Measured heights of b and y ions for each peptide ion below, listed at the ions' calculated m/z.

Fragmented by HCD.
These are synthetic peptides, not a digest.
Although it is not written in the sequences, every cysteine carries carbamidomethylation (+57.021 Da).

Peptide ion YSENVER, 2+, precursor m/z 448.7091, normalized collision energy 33
733.348 999 (y6+)
646.315 529 (y5+)
517.273 290 (y4+)
175.119 170 (y1+)
251.103 110 (b2+)
304.162 90 (y2+)
403.230 80 (y3+)

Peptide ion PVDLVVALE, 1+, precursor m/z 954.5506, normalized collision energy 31
425.239 999 (b4+)
312.155 819 (b3+)
524.308 789 (b5+)
623.376 250 (b6+)
694.413 230 (b7+)
197.128 110 (b2+)

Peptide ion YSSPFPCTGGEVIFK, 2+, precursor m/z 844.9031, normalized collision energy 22
676.339 999 (y12++)
1107.550 839 (y10+)
719.855 709 (y13++)
554.279 450 (y10++)
582.256 210 (b5+)
294.181 130 (y2+)
1351.672 130 (y12+)
627.813 70 (y11++)
749.419 70 (y7+)
407.265 60 (y3+)
1254.619 60 (y11+)
763.371 50 (y14++)
850.467 50 (y8+)
1010.498 50 (y9+)
1395.625 50 (b13+)
147.113 40 (y1+)
251.103 30 (b2+)
338.135 30 (b3+)
435.187 30 (b4+)
1282.541 30 (b12+)
1438.703 30 (y13+)
506.334 20 (y4+)
692.398 20 (y6+)
839.339 20 (b7+)
940.387 20 (b8+)
1183.472 20 (b11+)
1542.693 20 (b14+)
679.309 10 (b6+)

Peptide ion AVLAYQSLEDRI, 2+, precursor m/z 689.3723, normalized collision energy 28
1023.511 999 (y8+)
1094.548 749 (y9+)
284.197 719 (b3+)
732.389 709 (y6+)
860.447 639 (y7+)
171.113 500 (b2+)
355.234 410 (b4+)
1207.632 350 (y10+)
532.273 210 (y4+)
604.320 200 (y10++)
645.357 180 (y5+)
512.259 160 (y8++)
733.388 140 (b7+)
403.230 130 (y3+)
288.203 110 (y2+)
518.297 90 (b5+)
646.356 70 (b6+)
430.727 30 (y7++)
623.825 30 (b11++)
547.777 10 (y9++)
653.854 10 (y11++)

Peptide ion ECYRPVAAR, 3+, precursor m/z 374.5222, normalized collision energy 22
416.743 999 (y7++)
335.211 619 (y6++)
317.193 340 (y3+)
513.314 320 (y5+)
496.758 160 (y8++)
257.161 140 (y5++)
416.262 80 (y4+)
246.156 50 (y2+)
175.119 40 (y1+)
290.081 20 (b2+)